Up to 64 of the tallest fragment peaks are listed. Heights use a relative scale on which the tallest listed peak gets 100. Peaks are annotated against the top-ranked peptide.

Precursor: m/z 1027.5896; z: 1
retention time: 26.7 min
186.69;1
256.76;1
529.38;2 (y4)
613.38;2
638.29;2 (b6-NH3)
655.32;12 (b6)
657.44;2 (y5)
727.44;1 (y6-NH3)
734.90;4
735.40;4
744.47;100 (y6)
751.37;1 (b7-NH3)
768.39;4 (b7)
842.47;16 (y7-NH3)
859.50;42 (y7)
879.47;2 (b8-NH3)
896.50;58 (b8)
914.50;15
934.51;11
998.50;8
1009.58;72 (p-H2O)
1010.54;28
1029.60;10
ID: APDSQRLKL (99%)
Mods: none; Elemental formula: C44H78N14O14; Calculated mass: 1026.5822 Da; Explained intensity: 79%; Backbone bonds with an ion: 7 of 8; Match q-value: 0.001; Stretches of unproven order: A1-P2

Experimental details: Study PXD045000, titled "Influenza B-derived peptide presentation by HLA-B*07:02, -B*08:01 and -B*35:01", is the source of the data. organism=Homo sapiens. The study identifies influenza B virus peptides presented by HLA-B*07:02, -B*08:01 and -B*35:01, using C1R B-lymphoblastoid cells transfected with each allele, infected with influenza B or left uninfected, and profiling HLA class I immunopeptidomes. This deposit holds the uninfected C1R.B*07:02 and C1R.B*35:01 samples, each split into 9 peptide fraction pools. Experimental condition: strain: C1R.B*07:02; material: B-lymphoblastoid cells; genotype: transfected with HLA-B*07:02; treatment: uninfected; extract: HLA class I peptides immunopurified with W6/32 antibody; fraction: pool 3. Prep note: protease digestion skipped. Instrument = Q Exactive.